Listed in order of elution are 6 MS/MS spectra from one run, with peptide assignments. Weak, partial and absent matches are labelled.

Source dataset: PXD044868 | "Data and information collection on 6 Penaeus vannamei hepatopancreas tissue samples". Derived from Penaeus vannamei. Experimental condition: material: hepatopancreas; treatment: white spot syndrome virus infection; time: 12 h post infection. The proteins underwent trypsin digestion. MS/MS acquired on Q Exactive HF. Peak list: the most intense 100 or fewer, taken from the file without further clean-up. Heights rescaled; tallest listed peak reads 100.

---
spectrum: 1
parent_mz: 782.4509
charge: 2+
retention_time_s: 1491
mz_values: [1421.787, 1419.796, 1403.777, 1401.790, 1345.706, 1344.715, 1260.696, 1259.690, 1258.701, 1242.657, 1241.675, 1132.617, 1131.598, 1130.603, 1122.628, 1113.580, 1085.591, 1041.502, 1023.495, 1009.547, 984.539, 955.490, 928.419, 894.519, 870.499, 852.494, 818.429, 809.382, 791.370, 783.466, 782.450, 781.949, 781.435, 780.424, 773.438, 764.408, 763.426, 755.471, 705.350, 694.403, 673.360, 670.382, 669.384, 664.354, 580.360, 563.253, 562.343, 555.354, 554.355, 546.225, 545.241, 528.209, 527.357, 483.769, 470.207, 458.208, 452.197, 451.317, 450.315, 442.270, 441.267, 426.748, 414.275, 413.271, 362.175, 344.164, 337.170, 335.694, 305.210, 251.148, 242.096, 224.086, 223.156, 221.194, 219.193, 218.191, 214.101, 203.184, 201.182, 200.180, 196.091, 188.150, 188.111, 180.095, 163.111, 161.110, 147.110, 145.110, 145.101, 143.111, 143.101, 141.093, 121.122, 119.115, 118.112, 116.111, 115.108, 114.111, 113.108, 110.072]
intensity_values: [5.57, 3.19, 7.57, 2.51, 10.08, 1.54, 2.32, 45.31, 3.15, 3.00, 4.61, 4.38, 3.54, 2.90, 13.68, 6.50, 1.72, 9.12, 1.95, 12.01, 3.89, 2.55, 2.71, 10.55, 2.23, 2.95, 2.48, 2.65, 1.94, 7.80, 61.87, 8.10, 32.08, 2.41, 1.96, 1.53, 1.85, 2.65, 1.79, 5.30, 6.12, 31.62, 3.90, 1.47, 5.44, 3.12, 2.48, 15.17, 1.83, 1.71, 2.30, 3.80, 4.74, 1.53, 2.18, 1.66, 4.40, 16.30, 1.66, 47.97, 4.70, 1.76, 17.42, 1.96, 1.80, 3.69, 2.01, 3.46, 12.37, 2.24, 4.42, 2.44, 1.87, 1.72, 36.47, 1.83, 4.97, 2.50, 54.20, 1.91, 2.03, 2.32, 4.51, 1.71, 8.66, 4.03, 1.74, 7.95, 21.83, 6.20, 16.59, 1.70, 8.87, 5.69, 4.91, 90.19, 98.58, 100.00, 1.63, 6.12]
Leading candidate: (itraq8)-HIDISNEK(itraq8), probability 0.98
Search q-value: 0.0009 | Order not fixed by the main ion series: I4-S5
Peak annotations: 451.317 = y1 | 580.360 = y2 | 694.403 = y3 | 894.519 = y5 | 1009.547 = y6 | 1122.628 = y7 | 442.270 = b1 | 555.354 = b2 | 670.382 = b3 | 870.499 = b5 | 984.539 = b6 | 1113.580 = b7 | 763.426 = y4-H2O | 764.408 = y4-NH3 | 852.494 = b5-H2O | 426.748 = b5-H2O++ | 483.769 = b6-H2O++ | 414.275 = a1 | 527.357 = a2 | 1085.591 = a7 | 773.438 = prec-H2O++ | 782.450 = prec++ | 110.072 = Imm-H | 305.210 = tag ion | 113.108 = reporter ion | 114.111 = reporter ion | 115.108 = reporter ion | 116.111 = reporter ion | 118.112 = reporter ion | 119.115 = reporter ion | 121.122 = reporter ion

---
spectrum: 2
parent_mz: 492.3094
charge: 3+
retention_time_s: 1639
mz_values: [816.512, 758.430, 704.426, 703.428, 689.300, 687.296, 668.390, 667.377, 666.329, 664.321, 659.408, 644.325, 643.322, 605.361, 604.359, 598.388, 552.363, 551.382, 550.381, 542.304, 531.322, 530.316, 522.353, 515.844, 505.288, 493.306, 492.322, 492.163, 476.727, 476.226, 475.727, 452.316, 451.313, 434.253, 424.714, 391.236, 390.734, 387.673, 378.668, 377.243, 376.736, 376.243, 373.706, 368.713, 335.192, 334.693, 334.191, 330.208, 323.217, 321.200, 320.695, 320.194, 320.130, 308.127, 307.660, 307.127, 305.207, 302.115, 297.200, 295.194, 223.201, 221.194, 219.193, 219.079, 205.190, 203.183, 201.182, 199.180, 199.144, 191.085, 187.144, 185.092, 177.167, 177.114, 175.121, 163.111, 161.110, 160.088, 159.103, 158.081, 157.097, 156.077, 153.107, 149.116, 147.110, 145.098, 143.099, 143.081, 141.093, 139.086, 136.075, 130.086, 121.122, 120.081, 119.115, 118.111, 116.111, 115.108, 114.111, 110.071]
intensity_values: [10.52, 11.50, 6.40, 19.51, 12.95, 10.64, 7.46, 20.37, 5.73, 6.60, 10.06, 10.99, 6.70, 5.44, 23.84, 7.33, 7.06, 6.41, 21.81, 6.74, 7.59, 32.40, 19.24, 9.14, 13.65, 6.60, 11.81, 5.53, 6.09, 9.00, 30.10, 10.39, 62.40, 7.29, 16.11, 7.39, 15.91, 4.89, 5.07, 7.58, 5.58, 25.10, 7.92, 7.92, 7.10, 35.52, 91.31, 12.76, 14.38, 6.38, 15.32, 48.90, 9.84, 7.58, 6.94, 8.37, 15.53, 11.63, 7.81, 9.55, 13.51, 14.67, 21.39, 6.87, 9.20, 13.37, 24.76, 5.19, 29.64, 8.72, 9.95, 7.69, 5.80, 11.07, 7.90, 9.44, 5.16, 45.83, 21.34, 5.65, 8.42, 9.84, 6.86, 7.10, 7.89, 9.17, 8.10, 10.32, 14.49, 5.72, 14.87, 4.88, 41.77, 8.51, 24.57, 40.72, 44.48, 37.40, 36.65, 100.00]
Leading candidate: (itraq8)-EAVVIHAK(itraq8), probability 0.99
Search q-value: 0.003 | Order not fixed by the main ion series: none
Peak annotations: 451.313 = y1 | 522.353 = y2 | 659.408 = y3 | 330.208 = y3++ | 434.253 = b1 | 505.288 = b2 | 604.359 = b3 | 703.428 = b4 | 816.512 = b5 | 110.071 = Imm-H | 114.111 = reporter ion | 115.108 = reporter ion | 116.111 = reporter ion | 118.111 = reporter ion | 119.115 = reporter ion | 121.122 = reporter ion | 452.316 = y1 isotope | 605.361 = b3 isotope | 704.426 = b4 isotope

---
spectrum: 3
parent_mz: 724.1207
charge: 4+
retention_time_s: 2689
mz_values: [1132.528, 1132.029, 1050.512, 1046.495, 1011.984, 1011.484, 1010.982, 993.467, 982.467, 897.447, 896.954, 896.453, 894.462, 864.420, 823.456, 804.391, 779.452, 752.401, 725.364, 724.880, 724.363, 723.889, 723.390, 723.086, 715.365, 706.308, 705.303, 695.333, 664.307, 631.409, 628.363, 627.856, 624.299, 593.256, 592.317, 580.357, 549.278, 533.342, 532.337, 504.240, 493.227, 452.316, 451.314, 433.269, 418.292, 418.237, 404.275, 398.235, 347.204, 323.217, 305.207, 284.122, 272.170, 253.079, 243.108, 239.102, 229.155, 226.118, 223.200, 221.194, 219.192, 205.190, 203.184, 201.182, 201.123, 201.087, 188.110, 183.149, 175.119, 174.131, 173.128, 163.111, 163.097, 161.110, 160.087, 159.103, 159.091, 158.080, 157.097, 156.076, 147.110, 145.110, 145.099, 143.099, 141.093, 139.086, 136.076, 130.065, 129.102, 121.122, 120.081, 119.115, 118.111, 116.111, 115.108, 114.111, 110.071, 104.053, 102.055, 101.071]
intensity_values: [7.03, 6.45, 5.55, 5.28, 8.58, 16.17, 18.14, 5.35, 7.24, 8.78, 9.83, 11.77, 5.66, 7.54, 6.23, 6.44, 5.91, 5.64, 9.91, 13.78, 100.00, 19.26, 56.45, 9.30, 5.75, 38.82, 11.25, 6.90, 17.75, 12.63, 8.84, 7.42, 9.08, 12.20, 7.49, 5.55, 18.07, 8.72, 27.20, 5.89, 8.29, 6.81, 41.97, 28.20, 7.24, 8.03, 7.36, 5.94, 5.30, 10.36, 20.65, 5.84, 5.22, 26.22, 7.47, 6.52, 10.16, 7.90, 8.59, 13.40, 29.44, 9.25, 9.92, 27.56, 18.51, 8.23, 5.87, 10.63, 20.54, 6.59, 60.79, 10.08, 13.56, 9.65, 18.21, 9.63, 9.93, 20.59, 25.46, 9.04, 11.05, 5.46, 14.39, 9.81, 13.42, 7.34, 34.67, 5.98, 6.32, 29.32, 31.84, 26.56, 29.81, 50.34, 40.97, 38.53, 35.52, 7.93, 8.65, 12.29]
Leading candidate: (itraq8)-QVVNQGGDALSREELESLDMAATR, probability 0.99
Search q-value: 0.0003 | Order not fixed by the main ion series: N4-Q5, G7-D8, A9-L10, S11-E14, S17-L18, A22-T23
Peak annotations: 175.119 = y1 | 347.204 = y3 | 418.237 = y4 | 549.278 = y5 | 664.307 = y6 | 864.420 = y8 | 993.467 = y9 | 804.391 = y14++ | 896.453 = y16++ | 982.467 = y18++ | 1010.982 = y19++ | 1132.029 = y21++ | 433.269 = b1 | 532.337 = b2 | 631.409 = b3 | 894.462 = b14++ | 1050.512 = b17-NH3++ | 101.071 = Imm-Q | 102.055 = Imm-E | 104.053 = Imm-M | 114.111 = reporter ion | 115.108 = reporter ion | 116.111 = reporter ion | 118.111 = reporter ion | 119.115 = reporter ion | 121.122 = reporter ion | 533.342 = b2 isotope | 896.954 = y16++ isotope | 1011.484 = y19++ isotope | 1011.984 = y19++ 2nd isotope | 1132.528 = y21++ isotope

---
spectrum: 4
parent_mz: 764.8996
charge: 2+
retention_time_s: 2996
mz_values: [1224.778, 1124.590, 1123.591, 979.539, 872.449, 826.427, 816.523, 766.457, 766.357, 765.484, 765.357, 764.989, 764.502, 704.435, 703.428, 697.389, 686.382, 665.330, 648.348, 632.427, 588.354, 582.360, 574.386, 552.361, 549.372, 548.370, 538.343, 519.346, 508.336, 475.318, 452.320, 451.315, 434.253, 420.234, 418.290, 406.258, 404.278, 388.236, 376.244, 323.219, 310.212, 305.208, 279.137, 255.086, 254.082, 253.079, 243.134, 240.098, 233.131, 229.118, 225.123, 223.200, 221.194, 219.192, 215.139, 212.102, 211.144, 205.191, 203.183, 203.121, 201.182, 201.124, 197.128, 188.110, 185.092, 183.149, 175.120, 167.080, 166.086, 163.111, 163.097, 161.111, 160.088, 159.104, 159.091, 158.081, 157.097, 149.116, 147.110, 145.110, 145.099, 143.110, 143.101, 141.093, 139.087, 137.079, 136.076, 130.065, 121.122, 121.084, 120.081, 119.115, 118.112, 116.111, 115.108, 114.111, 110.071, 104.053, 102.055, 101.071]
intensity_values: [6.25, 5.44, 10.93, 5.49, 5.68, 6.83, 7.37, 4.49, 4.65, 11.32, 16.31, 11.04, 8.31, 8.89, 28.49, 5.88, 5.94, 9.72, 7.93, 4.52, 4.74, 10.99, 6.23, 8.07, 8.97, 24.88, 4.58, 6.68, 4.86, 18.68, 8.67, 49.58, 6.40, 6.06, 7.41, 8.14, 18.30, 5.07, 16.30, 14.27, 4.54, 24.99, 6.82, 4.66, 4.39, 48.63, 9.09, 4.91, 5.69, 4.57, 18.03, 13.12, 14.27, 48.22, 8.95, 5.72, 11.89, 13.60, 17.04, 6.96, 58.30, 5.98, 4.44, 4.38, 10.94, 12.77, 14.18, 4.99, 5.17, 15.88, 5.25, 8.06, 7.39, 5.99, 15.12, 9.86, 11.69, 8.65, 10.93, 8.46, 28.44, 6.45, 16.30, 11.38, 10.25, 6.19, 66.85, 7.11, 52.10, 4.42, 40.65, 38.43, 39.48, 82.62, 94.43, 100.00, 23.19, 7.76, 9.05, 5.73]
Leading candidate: (ac)-SLYPSLEDMK(itraq8), probability 0.99
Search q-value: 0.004 | Order not fixed by the main ion series: S1-L2, P4-L6
Peak annotations: 451.315 = y1 | 582.360 = y2 | 697.389 = y3 | 826.427 = y4 | 1123.591 = y7 | 243.134 = b2 | 225.123 = b2-H2O | 102.055 = a1 | 215.139 = a2 | 104.053 = Imm-M | 136.076 = Imm-Y | 114.111 = reporter ion | 115.108 = reporter ion | 116.111 = reporter ion | 118.112 = reporter ion | 119.115 = reporter ion | 121.122 = reporter ion | 137.079 = Imm-Y isotope | 452.320 = y1 isotope | 1124.590 = y7 isotope

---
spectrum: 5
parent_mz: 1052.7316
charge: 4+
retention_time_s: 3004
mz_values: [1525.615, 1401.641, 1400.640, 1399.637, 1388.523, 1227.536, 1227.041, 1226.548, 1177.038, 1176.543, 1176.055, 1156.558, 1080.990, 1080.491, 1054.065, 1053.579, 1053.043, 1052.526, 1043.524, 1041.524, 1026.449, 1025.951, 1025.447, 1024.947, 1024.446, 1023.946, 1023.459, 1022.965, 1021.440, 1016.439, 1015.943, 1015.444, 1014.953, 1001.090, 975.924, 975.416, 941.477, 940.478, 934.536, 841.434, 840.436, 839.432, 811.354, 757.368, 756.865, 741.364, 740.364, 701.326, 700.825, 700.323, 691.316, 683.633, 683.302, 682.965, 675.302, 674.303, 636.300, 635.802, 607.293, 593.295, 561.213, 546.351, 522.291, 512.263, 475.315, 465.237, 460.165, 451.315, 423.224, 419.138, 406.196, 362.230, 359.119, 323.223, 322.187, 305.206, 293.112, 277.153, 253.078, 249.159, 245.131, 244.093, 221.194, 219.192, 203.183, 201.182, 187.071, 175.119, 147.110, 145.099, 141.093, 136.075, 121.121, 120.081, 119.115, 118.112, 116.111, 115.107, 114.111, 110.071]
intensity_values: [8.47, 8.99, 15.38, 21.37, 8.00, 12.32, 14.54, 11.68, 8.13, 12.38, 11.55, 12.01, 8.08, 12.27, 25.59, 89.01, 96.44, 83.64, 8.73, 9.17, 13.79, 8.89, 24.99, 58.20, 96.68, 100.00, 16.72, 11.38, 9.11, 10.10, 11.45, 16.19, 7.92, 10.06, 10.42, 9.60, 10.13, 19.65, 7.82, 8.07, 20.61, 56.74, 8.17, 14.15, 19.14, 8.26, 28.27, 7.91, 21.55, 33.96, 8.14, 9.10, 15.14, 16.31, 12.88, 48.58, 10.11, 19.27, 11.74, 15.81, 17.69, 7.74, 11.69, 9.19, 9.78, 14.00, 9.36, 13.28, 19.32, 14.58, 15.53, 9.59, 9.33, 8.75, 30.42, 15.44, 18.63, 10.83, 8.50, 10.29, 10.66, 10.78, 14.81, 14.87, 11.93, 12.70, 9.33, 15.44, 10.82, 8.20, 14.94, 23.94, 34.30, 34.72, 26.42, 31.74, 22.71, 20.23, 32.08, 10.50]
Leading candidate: (itraq8)-C(cam)GAFVTTDGGELMLYELPPVEVHSC(cam)DQNH(ox)PC(cam)QAR, probability 0.60; else (itraq8)-C(cam)GAFVTTDGGELMLYELPPVEVHSC(cam)DQNHP(ox)C(cam)QAR, probability 0.30; else (itraq8)-C(cam)GAFVTTDGGELMLYELPPVEVH(ox)SC(cam)DQNHPC(cam)QAR, probability 0.05
Same sequence; the site is what is uncertain.
Peak annotations (best match): 175.119 = y1 | 1388.523 = y11 | 1525.615 = y12 | 975.416 = y16++ | 1023.946 = y17++ | 682.965 = y17+++ | 1080.491 = y18++ | 1226.548 = y20++ | 465.237 = b1 | 593.295 = b3 | 740.364 = b4 | 839.432 = b5 | 940.478 = b6 | 1041.524 = b7 | 1156.558 = b8 | 1399.637 = b11 | 1014.953 = y17-H2O++ | 1015.444 = y17-NH3++ | 244.093 = GGE internal | 359.119 = DGGE internal | 406.196 = LYE internal | 423.224 = PPVE internal | 522.291 = PPVEV internal | 110.071 = Imm-H | 136.075 = Imm-Y | 114.111 = reporter ion | 115.107 = reporter ion | 116.111 = reporter ion | 118.112 = reporter ion | 119.115 = reporter ion | 121.121 = reporter ion | 683.302 = y17+++ isotope | 683.633 = y17+++ 2nd isotope | 741.364 = b4 isotope | 840.436 = b5 isotope | 841.434 = b5 2nd isotope | 941.477 = b6 isotope | 975.924 = y16++ isotope | 1015.943 = y17-NH3++ isotope | 1016.439 = y17-NH3++ 2nd isotope | 1024.446 = y17++ isotope | 1024.947 = y17++ 2nd isotope | 1025.447 = y17++ 3rd isotope | 1080.990 = y18++ isotope | 1227.041 = y20++ isotope | 1227.536 = y20++ 2nd isotope | 1400.640 = b11 isotope | 1401.641 = b11 2nd isotope

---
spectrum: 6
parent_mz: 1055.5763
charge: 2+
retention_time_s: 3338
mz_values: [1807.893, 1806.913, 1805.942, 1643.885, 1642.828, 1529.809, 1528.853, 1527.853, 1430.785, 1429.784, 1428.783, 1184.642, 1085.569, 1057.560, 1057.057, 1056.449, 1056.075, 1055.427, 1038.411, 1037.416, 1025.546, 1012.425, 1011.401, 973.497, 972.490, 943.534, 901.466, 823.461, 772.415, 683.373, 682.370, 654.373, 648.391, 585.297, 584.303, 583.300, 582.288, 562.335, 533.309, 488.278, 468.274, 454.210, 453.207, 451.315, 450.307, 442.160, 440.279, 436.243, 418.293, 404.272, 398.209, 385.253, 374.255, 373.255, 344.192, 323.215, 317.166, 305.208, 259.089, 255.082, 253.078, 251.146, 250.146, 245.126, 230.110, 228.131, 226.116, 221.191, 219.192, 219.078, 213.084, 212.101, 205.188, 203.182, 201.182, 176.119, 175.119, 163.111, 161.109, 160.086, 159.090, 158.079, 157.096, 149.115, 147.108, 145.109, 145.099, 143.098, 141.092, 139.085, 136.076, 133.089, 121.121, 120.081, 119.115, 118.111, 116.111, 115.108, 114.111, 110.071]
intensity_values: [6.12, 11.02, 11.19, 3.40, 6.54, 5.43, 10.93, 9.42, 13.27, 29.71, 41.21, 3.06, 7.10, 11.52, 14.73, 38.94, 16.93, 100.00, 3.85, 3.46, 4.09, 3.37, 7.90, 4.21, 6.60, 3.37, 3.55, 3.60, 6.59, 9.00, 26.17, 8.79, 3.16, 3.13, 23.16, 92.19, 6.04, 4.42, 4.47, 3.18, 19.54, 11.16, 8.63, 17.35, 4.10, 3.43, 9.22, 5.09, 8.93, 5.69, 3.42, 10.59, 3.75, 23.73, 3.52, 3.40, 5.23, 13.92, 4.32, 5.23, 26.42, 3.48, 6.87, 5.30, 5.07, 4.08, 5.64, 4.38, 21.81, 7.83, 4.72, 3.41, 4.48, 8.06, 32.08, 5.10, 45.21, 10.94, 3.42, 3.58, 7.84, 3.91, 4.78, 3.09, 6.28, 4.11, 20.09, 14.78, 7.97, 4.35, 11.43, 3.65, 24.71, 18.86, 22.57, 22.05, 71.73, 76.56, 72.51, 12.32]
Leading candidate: (itraq8)-YDVPFVLAEVNADVVR, probability 0.99
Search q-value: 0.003 | Order not fixed by the main ion series: P4-F5, V10-A12
Peak annotations: 175.119 = y1 | 373.255 = y3 | 488.278 = y4 | 772.415 = y7 | 901.466 = y8 | 972.490 = y9 | 1085.569 = y10 | 1184.642 = y11 | 1428.783 = y13 | 1527.853 = y14 | 468.274 = b1 | 583.300 = b2 | 682.370 = b3 | 1025.546 = b6 | 440.279 = a1 | 654.373 = a3 | 136.076 = Imm-Y | 114.111 = reporter ion | 115.108 = reporter ion | 116.111 = reporter ion | 118.111 = reporter ion | 119.115 = reporter ion | 121.121 = reporter ion | 374.255 = y3 isotope | 584.303 = b2 isotope | 683.373 = b3 isotope | 973.497 = y9 isotope | 1429.784 = y13 isotope | 1430.785 = y13 2nd isotope | 1528.853 = y14 isotope